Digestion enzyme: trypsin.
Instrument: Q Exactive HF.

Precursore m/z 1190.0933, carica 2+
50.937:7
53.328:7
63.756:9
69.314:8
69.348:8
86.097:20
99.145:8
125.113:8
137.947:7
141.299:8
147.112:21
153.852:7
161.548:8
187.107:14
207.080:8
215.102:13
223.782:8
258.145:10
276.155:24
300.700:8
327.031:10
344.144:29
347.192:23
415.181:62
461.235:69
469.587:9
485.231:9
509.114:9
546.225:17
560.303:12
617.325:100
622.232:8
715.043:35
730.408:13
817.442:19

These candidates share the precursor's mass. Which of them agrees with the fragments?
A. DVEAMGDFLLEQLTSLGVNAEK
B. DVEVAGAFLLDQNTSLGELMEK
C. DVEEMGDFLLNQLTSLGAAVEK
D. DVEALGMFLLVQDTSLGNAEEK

Answer: A
Looking at matched b and y ions, we get 12 for A, 4 for B, 4 for C and 5 for D.

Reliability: 99%
Peak identities:
y6: 617.325
y4: 461.235
b4: 415.181
b3: 344.144
y2: 276.155
y3: 347.192
y1: 147.112
immonium L/I: 86.097
y8: 817.442
b5: 546.225
a2: 187.107
b2: 215.102
y7: 730.408
y5: 560.303
y2-H2O: 258.145